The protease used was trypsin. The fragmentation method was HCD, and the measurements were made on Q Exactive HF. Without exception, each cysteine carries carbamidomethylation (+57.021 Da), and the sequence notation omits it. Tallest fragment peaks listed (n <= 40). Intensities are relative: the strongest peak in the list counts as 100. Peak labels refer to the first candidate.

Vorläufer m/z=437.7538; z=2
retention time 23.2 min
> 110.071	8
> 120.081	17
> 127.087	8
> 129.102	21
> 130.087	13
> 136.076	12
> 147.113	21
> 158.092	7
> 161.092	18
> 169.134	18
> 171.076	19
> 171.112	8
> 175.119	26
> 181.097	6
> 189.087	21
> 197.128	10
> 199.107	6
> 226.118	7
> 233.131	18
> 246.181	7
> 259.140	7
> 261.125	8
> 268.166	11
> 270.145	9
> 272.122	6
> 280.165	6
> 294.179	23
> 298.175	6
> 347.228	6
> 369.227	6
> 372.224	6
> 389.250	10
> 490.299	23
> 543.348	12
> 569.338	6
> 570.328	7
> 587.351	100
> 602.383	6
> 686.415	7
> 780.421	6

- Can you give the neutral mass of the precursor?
  Using (m/z − 1.00728) × 2, the mass is 873.493 Da.

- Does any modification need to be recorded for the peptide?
  Negative.

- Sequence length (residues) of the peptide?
  The peptide has 8 residues.

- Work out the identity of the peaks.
  158.092 [y1-17], 161.092 [a2], 169.134 [int(VP-28)], 171.076 [b2-18], 171.112 [int(PT-28)], 175.119 [y1], 181.097 [int(PT-18)], 189.087 [b2], 197.128 [int(VP)], 199.107 [int(PT)], 259.140 [y2-17], 270.145 [b3-18], 280.165 [int(VPT-18)], 294.179 [y5^2+], 298.175 [int(VPT)], 372.224 [y3-17], 389.250 [y3], 490.299 [y4], 569.338 [y5-18], 570.328 [y5-17], 587.351 [y5], 686.415 [y6]

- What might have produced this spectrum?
  TSVPTLTR [near certain]

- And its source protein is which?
  Peptidase S59 domain-containing protein (PTTT1_LOCUS11406, A0A8J9T8E7), residues 775 to 782.

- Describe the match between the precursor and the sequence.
  A theoretical m/z of 437.7533 puts the error at +1.2 ppm.

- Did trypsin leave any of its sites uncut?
  No.